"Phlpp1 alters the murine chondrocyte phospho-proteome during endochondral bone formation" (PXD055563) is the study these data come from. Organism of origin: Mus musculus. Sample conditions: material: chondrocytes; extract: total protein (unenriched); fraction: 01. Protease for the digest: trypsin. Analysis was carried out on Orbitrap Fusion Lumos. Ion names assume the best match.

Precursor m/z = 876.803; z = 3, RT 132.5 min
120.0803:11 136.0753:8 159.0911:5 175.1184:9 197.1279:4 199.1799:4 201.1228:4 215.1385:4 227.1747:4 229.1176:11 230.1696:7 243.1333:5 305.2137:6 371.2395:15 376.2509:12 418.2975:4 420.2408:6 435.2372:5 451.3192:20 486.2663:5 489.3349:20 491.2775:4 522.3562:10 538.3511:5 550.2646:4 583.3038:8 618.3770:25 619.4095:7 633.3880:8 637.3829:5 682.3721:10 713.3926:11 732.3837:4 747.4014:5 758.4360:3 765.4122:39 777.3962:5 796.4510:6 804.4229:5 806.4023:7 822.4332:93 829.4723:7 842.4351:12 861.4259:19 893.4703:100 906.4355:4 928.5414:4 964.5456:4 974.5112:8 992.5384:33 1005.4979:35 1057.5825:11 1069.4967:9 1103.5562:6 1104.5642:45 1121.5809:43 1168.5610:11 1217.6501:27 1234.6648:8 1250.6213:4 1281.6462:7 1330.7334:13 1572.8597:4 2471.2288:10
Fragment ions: immonium Y = 136.0753, y1 = 175.1184, internal IL-28 = 199.1799, internal VE-28 = 201.1228, internal LE-28 = 215.1385, internal IL = 227.1747, internal VE = 229.1176, internal LE = 243.1333, tag ion = 305.2137, y3-64 = 371.2395, b1 = 376.2509, y3 = 435.2372, y4-64 = 486.2663, b2 = 489.3349, y4 = 550.2646, b3 = 618.3770, y6-64 = 713.3926, b4-18 = 747.4014, b5-64 = 758.4360, b4 = 765.4122, y6 = 777.3962, b5-18 = 804.4229, b5 = 822.4332, b6-64 = 829.4723, y7-64 = 842.4351, b6 = 893.4703, y7 = 906.4355, b7-64 = 928.5414, a7 = 964.5456, b7 = 992.5384, y8-64 = 1005.4979, b8-64 = 1057.5825, y8 = 1069.4967, y9-64 = 1104.5642, b8 = 1121.5809, y9 = 1168.5610, y10-64 = 1217.6501, b9 = 1234.6648, y10 = 1281.6462, y11-64 = 1330.7334, y13-64 = 1572.8597
Suggested sequence: [TMTpro]-ALEM[Oxidation]GAVEILIVYENLDIM[Oxidation]R, probability 0.99
Mods: a TMTpro tag on the N-terminus, oxidation on M4 and oxidation on M19; Explained intensity: 79%; Bond coverage: 17 of 19; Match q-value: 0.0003; Source protein: Eukaryotic peptide chain release factor subunit 1 (Etf1, Q8BWY3); Location: 311-330; Precursor neutral mass: 2627.387 Da; Order taken from the database: N15-L16, I18-M19
Probably mixed in: [TMTpro]-DPSQELEFIADILSQDAK[TMTpro], 3+, precursor 876.47. Ions: y1 = 451.3192, y2 = 522.3562, y3 = 637.3829, b4 = 732.3837, b5 = 861.4259, b6 = 974.5112, b7 = 1103.5562, b8 = 1250.6213